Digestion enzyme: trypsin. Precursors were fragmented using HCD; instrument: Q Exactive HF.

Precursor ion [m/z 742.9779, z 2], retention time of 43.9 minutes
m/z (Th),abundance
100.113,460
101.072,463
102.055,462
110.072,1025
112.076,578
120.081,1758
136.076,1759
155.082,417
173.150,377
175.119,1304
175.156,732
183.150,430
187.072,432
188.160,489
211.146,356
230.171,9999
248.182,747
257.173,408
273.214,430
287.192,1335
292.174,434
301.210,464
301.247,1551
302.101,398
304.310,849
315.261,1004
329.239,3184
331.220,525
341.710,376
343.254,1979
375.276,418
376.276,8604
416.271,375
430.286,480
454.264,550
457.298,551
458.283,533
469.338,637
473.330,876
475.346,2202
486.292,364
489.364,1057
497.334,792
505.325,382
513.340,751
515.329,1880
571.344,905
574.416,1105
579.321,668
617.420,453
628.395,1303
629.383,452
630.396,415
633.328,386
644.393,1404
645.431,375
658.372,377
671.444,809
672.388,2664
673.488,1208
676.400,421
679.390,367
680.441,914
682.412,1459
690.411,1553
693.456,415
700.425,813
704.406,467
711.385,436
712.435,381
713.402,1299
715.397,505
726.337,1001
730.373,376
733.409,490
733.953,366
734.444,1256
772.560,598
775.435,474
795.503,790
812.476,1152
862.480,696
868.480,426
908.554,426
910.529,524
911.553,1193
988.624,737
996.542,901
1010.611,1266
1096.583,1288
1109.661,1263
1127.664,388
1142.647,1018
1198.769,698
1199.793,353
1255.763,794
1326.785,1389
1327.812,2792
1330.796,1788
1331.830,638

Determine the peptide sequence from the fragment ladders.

The precursor ion at m/z 742.9779 carries charge 2+, so its neutral mass is 1483.941 Da.

y series | from C-terminus | start H2O + H+ (19.018):
y1 376.276: +357.258 = K(+229.16)
y2 475.346: +99.070 = V
y3 574.416: +99.070 = V
y4 673.488: +99.072 = V
y5 772.560: +99.072 = V
y7 988.624: +216.064 = a gap that may be D + T, or E + S (this step gives no order)
y9 1198.769: +210.145 = a gap that may be L/I + P (this step gives no order)
Taking the last y ion from MH+ leaves 286.18 = G with the terminal +229.16

b series read N-terminus first; origin at a proton (1.007):
b1 287.192: +286.185 = G with the terminal +229.16
b3 497.334: +210.142 = a gap that may be L/I + P (this step gives no order)
b5 713.402: +216.068 = a gap that may be D + T, or E + S (this step gives no order)
b6 812.476: +99.074 = V
b7 911.553: +99.077 = V
b8 1010.611: +99.058 = V
b9 1109.661: +99.050 = V
From the final b ion to the whole peptide (MH+ minus water): 357.28 = K(+229.16)

From these steps alone: (+229.16)-G[210.142 Da][216.068 Da]VVVVK(+229.16).

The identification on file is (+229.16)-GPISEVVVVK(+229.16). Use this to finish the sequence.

210.142 = PI (calculated 210.137)
216.068 = SE (calculated 216.075)
The whole peptide comes to 1483.938 Da, against 1483.941 measured.

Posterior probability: 99%
Fragment matches: 102.055: immonium E, 230.171: tag ion, 287.192: b1, 376.276: y1, 469.338: a3, 475.346: y2, 497.334: b3, 574.416: y3, 673.488: y4, 713.402: b5, 772.560: y5, 812.476: b6, 911.553: b7, 988.624: y7, 1010.611: b8, 1109.661: b9, 1198.769: y9